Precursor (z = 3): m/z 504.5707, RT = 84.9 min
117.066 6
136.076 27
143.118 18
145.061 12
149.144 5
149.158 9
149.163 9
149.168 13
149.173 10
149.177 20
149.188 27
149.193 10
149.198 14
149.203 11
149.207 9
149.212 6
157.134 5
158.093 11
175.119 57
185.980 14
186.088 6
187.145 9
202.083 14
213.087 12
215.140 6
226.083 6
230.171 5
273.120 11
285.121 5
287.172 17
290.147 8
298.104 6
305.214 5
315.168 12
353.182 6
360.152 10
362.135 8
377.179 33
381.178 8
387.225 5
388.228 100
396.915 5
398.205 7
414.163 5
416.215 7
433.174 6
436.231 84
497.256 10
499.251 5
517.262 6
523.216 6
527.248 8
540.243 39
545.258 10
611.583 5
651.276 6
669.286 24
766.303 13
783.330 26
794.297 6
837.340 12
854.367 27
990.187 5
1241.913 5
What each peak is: 175.119 is y1, 290.147 is y2, 377.179 is y3, 540.243 is y4, 669.286 is y5, 783.330 is y6, 854.367 is y7, 145.061 is b2, 202.083 is b3, 315.168 is b4, 545.258 is b6, 158.093 is y1-17, 273.120 is y2-17, 360.152 is y3-17, 523.216 is y4-17, 651.276 is y5-18, 766.303 is y6-17, 837.340 is y7-17, 527.248 is b6-18, 117.066 is a2, 287.172 is a4, 517.262 is a6, 186.088 is int AN, 187.145 is int TI-28, 215.140 is int TI, 136.076 is imm. Y
Assignment: SGGIETIANEYSDR (98%)
PTMs: none | Mass error: +0.2 ppm | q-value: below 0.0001 | Protein match: Heat shock 70 kDa protein 4L (Hspa4l, P48722) | Taxon: Mus musculus | Observed mass: 1510.690 Da

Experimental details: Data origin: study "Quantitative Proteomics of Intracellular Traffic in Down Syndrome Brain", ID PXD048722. Sample from Mus musculus. Sample details: strain: Ts65Dn x B6C3F1 offspring; material: cerebral cortex synaptic fraction; extract: Triton-insoluble synaptic fraction. Protease: trypsin. Acquisition was done on Orbitrap Fusion.